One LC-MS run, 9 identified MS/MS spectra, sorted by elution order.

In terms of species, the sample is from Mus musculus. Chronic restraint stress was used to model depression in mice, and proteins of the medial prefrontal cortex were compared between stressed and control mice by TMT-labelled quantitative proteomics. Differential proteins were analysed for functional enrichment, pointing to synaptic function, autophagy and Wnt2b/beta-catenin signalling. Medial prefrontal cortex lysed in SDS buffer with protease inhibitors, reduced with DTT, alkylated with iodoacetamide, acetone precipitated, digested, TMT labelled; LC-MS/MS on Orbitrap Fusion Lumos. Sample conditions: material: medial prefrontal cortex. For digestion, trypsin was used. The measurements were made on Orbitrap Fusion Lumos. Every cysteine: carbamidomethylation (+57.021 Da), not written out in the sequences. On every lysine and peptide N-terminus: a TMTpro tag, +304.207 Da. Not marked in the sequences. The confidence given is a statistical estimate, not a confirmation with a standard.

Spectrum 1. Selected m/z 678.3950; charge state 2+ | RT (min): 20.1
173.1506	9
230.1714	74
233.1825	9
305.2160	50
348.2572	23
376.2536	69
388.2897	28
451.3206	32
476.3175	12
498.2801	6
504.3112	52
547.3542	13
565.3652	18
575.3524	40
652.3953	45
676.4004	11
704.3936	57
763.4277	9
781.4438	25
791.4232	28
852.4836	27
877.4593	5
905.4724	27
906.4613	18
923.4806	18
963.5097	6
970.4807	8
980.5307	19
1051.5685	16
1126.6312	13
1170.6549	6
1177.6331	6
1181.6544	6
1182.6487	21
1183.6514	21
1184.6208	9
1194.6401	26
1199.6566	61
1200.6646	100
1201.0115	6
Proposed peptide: AQAESNK, probability 0.99
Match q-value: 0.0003 | From protein: Microtubule-actin cross-linking factor 1, isoforms 1/2/3/4 (Macf1, Q9QXZ0) | Protein's organism: Mus musculus | Observed mass: 1354.775 Da
Ions assigned: b1 = 376.25 | b4 = 704.39 | b2 = 504.31 | intact tag = 305.22 | y3 = 652.40 | b3 = 575.35 | y1 = 451.32 | b5 = 791.42 | y5 = 852.48 | b6 = 905.47 | y4 = 781.44 | a1 = 348.26 | y6 = 980.53 | y2 = 565.37 | a3 = 547.35 | a2 = 476.32 | a4 = 676.40 | y4-H2O = 763.43 | y6-NH3 = 963.51

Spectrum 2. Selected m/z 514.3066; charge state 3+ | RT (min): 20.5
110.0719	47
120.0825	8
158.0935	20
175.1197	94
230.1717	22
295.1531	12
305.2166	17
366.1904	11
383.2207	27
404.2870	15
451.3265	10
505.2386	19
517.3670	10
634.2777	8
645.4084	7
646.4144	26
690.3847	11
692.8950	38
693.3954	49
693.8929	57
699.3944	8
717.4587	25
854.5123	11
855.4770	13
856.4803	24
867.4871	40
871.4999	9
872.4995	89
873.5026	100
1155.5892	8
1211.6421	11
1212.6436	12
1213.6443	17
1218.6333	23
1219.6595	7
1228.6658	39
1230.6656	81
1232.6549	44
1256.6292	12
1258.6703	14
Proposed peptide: GKIESNER, probability 0.90
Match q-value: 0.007 | From protein: Voltage-gated potassium channel KCNC2 (Kcnc2, Q14B80) | Protein's organism: Mus musculus | Observed mass: 1539.898 Da
Ions assigned: y1 = 175.12 | y1-NH3 = 158.09 | y4 = 505.24 | intact tag = 305.22 | y5 = 634.28

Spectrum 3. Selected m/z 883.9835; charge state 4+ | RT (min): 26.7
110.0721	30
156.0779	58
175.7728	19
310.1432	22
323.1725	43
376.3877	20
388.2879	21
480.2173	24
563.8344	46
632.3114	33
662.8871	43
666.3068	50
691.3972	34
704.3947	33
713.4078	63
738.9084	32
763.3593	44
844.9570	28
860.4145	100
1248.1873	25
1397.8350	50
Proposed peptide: RPTTPAPTPTTPPQPPDPSKPPPGPMQH, probability 0.90
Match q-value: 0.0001 | From protein: E3 ubiquitin-protein ligase PPP1R11 (Ppp1r11, A5A4Y9) | Protein's organism: Mus musculus | Observed mass: 3531.905 Da
Ions assigned: y8 = 860.41 | b11²⁺ = 713.41 | y1 = 156.08 | y6 = 666.31 | b8²⁺ = 563.83 | y7 = 763.36 | internal PPQ = 323.17 | b10²⁺ = 662.89 | b11-H2O²⁺ = 704.39 | internal PPQPPD = 632.31 | y11²⁺ = 738.91 | imm(H) = 110.07 | y13²⁺ = 844.96 | internal PPD = 310.14

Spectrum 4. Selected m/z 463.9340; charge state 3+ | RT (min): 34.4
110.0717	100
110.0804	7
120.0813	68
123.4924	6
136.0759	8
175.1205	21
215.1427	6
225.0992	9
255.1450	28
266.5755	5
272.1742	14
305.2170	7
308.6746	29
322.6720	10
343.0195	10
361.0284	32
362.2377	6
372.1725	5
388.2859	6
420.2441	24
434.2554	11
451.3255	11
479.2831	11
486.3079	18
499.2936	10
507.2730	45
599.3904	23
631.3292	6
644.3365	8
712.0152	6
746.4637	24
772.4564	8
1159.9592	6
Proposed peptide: DSHFLTLPR, probability 0.99
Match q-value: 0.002 | From protein: Regulating synaptic membrane exocytosis 2 (Rims2, D9HP81) | Protein's organism: Mus musculus | Observed mass: 1388.780 Da
Ions assigned: imm(H) = 110.07 | imm(F) = 120.08 | b2 = 507.27 | y2-NH3 = 255.15 | b1 = 420.24 | y6 = 746.46 | y5 = 599.39 | y1 = 175.12 | y4 = 486.31 | y2 = 272.17 | a2 = 479.28 | b3²⁺ = 322.67 | internal SH = 225.10 | b3 = 644.34 | intact tag = 305.22 | internal LT = 215.14

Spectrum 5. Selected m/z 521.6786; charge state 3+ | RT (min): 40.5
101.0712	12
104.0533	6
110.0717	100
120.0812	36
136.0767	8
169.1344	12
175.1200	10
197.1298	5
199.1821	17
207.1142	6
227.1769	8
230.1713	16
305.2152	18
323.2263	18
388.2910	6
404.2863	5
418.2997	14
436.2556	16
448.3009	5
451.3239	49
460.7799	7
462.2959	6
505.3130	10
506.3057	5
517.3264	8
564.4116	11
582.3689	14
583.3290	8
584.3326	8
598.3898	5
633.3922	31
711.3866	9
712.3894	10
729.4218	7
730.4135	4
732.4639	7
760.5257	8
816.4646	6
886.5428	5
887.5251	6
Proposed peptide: LSQVAPVLK, probability 0.99
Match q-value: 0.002 | From protein: Cysteine sulfinic acid decarboxylase (Csad, Q9DBE0) | Protein's organism: Mus musculus | Observed mass: 1562.014 Da
Ions assigned: y1 = 451.32 | b3 = 633.39 | intact tag = 305.22 | b1 = 418.30 | imm(Q) = 101.07 | y2 = 564.41 | y4 = 760.53 | b4 = 732.46

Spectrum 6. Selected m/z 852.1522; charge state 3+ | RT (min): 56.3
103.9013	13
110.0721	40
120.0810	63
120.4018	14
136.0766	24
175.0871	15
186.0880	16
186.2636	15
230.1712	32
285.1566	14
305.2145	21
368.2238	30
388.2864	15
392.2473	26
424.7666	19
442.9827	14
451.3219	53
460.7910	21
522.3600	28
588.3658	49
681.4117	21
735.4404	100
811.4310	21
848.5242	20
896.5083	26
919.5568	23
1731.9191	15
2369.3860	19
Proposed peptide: SPVFIAQVGQDLVSQTEK, probability 0.90
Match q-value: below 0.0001 | From protein: G protein-coupled receptor kinase 5 (Grk5, Q8VEB1) | Protein's organism: Mus musculus | Observed mass: 2553.435 Da
Ions assigned: b4 = 735.44 | imm(F) = 120.08 | y1 = 451.32 | b3 = 588.37 | y5 = 896.51 | b1 = 392.25 | b6 = 919.56 | intact tag = 305.21 | y3 = 681.41 | b5 = 848.52 | internal GQ = 186.09 | internal QVG = 285.16

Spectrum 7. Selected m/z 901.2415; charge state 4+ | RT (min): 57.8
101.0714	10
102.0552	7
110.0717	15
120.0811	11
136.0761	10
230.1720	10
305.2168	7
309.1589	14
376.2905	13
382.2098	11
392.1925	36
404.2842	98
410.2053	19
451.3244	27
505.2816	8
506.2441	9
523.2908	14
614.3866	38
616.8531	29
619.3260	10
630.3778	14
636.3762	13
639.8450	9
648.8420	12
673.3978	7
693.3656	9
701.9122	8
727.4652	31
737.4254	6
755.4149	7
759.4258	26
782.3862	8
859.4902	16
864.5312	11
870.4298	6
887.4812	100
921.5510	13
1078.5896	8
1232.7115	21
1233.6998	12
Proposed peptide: VPEEQPPNTLIGSLAADYGLPDVGHLYK, probability 0.90
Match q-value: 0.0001 | From protein: Protocadherin 1 (Pcdh1, Q8CFX3) | Protein's organism: Mus musculus | Observed mass: 3600.937 Da
Ions assigned: b5 = 887.48 | b1 = 404.28 | y2 = 614.39 | y3 = 727.47 | y8²⁺ = 616.85 | y1 = 451.32 | b4 = 759.43 | y8 = 1232.71 | internal PPNT = 410.21 | a5 = 859.49 | imm(H) = 110.07 | internal PPNTL = 523.29 | internal PPN = 309.16 | b3 = 630.38 | a1 = 376.29 | internal PPNTLI = 636.38 | y5 = 921.55 | y4 = 864.53 | imm(Q) = 101.07 | imm(Y) = 136.08 | internal PDVGHL = 619.33 | y10²⁺ = 701.91 | y9²⁺ = 673.40 | imm(E) = 102.06 | intact tag = 305.22

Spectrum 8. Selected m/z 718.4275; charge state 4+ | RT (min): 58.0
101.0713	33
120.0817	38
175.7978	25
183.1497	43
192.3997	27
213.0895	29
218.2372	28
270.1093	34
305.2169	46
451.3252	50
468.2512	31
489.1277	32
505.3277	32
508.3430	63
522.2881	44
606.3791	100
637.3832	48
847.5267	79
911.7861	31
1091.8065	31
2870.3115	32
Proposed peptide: SLTIQPDPIVVPGDVVVSLEGK, probability 0.90
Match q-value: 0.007 | From protein: Ganglioside GM2 activator (Gm2a, Q60648) | Protein's organism: Mus musculus | Observed mass: 2869.681 Da
Ions assigned: b3 = 606.38 | b5 = 847.53 | y2 = 508.34 | y1 = 451.33 | y3 = 637.38 | intact tag = 305.22 | internal PGD = 270.11 | imm(Q) = 101.07 | b2 = 505.33 | internal PD = 213.09

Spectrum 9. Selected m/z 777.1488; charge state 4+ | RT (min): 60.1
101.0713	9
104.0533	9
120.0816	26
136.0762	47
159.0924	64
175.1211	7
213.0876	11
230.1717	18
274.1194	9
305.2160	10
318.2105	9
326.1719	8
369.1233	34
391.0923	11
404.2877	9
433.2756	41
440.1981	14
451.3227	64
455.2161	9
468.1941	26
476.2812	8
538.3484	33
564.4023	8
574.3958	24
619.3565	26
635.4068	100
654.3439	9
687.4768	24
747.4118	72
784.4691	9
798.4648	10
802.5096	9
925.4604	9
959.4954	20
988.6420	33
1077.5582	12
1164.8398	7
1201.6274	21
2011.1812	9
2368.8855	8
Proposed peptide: QWQPDIEWAEQFSGAVMYPSK, probability 0.90
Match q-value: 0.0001 | From protein: NADH dehydrogenase [ubiquinone] iron-sulfur protein 2, mitochondrial (Ndufs2, Q91WD5) | Protein's organism: Mus musculus | Observed mass: 3104.566 Da
Ions assigned: y3 = 635.41 | b3 = 747.41 | imm(W) = 159.09 | y1 = 451.32 | imm(Y) = 136.08 | b1 = 433.28 | y2 = 538.35 | imm(F) = 120.08 | b2 = 619.36 | b7 = 1201.63 | b5 = 959.50 | internal PD = 213.09 | intact tag = 305.22 | y4 = 798.46 | internal PDIE = 455.22 | y3²⁺ = 318.21 | imm(Q) = 101.07 | imm(M) = 104.05 | internal PDI = 326.17